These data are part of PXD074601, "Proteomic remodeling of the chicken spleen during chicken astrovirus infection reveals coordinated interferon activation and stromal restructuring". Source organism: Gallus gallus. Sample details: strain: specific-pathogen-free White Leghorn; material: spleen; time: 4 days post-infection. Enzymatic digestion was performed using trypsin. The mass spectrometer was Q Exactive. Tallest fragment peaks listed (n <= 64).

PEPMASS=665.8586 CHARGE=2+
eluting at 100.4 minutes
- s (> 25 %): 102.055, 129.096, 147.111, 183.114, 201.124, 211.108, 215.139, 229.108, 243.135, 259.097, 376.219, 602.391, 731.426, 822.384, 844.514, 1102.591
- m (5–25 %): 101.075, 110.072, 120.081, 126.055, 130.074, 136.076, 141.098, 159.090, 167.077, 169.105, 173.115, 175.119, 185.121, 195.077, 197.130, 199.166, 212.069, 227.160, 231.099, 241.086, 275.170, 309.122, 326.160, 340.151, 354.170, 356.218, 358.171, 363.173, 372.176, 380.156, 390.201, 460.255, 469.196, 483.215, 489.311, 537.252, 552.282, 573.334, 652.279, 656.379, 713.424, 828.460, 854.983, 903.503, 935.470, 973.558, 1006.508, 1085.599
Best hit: EVEELELLTQK
Estimated confidence: 99%
Close rivals: n/a
Elemental formula: C58H99N13O22
Monoisotopic mass: 1329.7028 Da
Precursor error: -0.1 ppm
Explained intensity: 41%
Bonds covered: 9 of 10
Measured neutral mass: 1329.703 Da
Stretches of unproven order: E1-V2
Annotated peaks: y1 = 147.111, y2 = 275.170, y3 = 376.219, y4 = 489.311, y5 = 602.391, y6 = 731.426, y7 = 844.514, y8 = 973.558, y9 = 1102.591, y6-H2O = 713.424, b2-H2O = 211.108, b3-H2O = 340.151, b4-H2O = 469.196, a1 = 102.055, a2 = 201.124, LEL internal = 356.218, EEL internal = 372.176